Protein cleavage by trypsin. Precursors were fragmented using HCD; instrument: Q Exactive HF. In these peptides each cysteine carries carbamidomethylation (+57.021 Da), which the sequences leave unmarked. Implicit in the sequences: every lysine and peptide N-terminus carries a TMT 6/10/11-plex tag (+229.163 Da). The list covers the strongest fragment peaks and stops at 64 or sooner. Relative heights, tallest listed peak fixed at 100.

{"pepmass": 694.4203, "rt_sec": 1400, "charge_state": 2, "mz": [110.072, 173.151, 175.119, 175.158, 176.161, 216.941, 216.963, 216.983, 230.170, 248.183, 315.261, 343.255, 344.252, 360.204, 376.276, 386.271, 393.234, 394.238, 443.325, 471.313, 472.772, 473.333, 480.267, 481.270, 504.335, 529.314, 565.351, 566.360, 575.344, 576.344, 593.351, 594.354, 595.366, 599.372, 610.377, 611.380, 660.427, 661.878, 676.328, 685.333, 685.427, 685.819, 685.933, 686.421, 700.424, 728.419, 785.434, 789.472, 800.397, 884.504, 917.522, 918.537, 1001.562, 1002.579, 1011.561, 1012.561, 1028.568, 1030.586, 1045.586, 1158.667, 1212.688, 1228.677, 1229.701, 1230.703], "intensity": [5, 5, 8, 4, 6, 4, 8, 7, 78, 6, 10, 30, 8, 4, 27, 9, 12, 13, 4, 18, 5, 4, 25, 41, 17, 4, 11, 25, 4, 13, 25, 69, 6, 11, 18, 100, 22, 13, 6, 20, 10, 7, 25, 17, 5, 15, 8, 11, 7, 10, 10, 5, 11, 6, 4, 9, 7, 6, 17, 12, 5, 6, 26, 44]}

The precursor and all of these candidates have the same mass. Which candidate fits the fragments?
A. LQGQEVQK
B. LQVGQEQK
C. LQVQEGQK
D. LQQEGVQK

Chosen: D (LQQEGVQK).

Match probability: 0.99
Labelled peaks:
* 230.170 = cleaved tag
* 343.255 = b1
* 376.276 = y1
* 660.427 = y4
* 471.313 = b2
* 504.335 = y2
* 1045.586 = y7
* 728.419 = b4
* 599.372 = b3
* 789.472 = y5
* 315.261 = a1
* 884.504 = b6
* 917.522 = y6
* 1012.561 = b7
* 785.434 = b5
* 1028.568 = y7-NH3
* 700.424 = a4